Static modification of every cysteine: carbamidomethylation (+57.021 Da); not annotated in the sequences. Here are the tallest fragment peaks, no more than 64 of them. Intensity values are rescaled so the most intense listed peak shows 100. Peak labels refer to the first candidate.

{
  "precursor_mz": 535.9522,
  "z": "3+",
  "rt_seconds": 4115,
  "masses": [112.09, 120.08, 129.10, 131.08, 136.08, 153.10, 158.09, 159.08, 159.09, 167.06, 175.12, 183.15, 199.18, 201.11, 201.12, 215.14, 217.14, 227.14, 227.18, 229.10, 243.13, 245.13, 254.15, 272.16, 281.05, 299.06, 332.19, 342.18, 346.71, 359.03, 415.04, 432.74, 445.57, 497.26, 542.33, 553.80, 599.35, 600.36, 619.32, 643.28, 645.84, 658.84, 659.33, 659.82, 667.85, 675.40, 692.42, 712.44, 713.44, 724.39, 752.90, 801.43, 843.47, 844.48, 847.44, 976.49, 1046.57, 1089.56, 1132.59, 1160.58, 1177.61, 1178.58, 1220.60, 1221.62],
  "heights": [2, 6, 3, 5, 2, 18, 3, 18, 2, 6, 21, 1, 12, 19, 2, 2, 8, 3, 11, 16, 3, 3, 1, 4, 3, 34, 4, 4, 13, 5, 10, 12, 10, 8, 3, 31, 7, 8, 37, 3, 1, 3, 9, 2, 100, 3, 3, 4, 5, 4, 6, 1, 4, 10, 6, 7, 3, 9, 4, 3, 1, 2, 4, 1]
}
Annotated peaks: 112.09: R-NH3 immonium, 120.08: F immonium, 131.08: a2, 158.09: y1-NH3, 159.08: b2, 175.12: y1, 201.11: PM-CO internal, 215.14: TL internal, 217.14: ML-CO internal, 229.10: PM internal, 243.13: LE internal, 245.13: ML internal, 254.15: b3-H2O, 272.16: b3, 342.18: LPM internal, 346.71: y5(2+), 432.74: y7(2+), 445.57: y11(3+), 497.26: y8(2+), 553.80: y9(2+), 619.32: y10(2+), 643.28: PMLEGD internal, 658.84: y11-H2O(2+), 659.33: y11-NH3(2+), 659.82: b12(2+), 667.85: y11(2+), 675.40: y5-NH3, 692.42: y5, 724.39: y12(2+), 752.90: y13(2+), 847.44: y7-NH3, 976.49: y8-NH3, 1089.56: y9-NH3, 1220.60: y10-NH3
Call: TGLPMLEGDRFTLR, 0.99
Modified residues: none; Calculated mass: 1604.8345 Da; Intensity explained: 69%; Backbone bonds with an ion: 10 of 13; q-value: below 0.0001; Protein match: Elongation factor Tu (DPMN_118685, A0A9D4GGW5); Neutral mass: 1604.835 Da; Residues whose order the peaks leave open: G8-D9, R10-T12

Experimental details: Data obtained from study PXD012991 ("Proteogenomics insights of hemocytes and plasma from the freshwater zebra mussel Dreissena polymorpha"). The sample comes from Dreissena polymorpha. Peptides were generated by digestion with trypsin. The peptides were measured on Q Exactive.